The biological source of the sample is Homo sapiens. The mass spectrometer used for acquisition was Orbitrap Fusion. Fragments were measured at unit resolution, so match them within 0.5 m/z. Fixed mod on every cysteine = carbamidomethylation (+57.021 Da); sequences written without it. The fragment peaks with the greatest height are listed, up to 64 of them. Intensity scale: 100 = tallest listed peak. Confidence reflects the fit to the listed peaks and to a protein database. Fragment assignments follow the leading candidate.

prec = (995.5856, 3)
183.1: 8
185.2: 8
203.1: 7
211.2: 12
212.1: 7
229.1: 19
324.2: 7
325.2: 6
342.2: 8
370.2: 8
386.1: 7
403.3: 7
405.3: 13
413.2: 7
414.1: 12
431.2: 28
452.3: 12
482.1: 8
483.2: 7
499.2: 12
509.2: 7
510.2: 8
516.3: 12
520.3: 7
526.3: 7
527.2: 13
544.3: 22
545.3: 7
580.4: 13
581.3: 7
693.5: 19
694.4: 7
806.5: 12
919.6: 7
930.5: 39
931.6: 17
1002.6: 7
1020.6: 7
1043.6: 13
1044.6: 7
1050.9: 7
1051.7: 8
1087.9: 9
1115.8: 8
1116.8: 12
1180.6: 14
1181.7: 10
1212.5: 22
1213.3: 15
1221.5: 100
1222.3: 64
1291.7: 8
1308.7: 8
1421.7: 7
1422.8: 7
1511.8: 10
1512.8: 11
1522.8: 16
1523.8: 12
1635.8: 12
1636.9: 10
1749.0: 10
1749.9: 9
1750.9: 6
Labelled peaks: 405.3 (y3) | 520.3 (y4) | 930.5 (y8) | 1043.6 (y9) | 1180.6 (y10) | 1308.7 (y11) | 1421.7 (y12) | 1522.8 (y13) | 1635.8 (y14) | 1749.0 (y15) | 1221.5 (y21^2+) | 203.1 (b2) | 431.2 (b4) | 544.3 (b5) | 1291.7 (y11-NH3) | 185.2 (b2-H2O) | 413.2 (b4-H2O) | 414.1 (b4-NH3) | 526.3 (b5-H2O) | 527.2 (b5-NH3) | 403.3 (a4) | 516.3 (a5) | 545.3 (b5 iso1) | 1044.6 (y9 iso1) | 1181.7 (y10 iso1) | 1422.8 (y12 iso1) | 1523.8 (y13 iso1) | 1636.9 (y14 iso1) | 1749.9 (y15 iso1)
Interpretation: TTNNIPLLQQILLTLQHLPLTVDHLK[Label:13C(6)15N(2)]
Match confidence: very high
Modifications: a heavy SILAC label on K26; Molecular formula: C130[13C]6H230N34[15N]2O38; Calculated mass: 2983.7314 Da; Mass error: +1.2 ppm; Matched intensity: 52%; Protein match: Serine/threonine-protein phosphatase 1 regulatory subunit 10 (PPP1R10, Q96QC0); Organism: Homo sapiens; Neutral mass: 2983.735 Da; Order taken from the database: P6-I11, P19-V22, H24-K26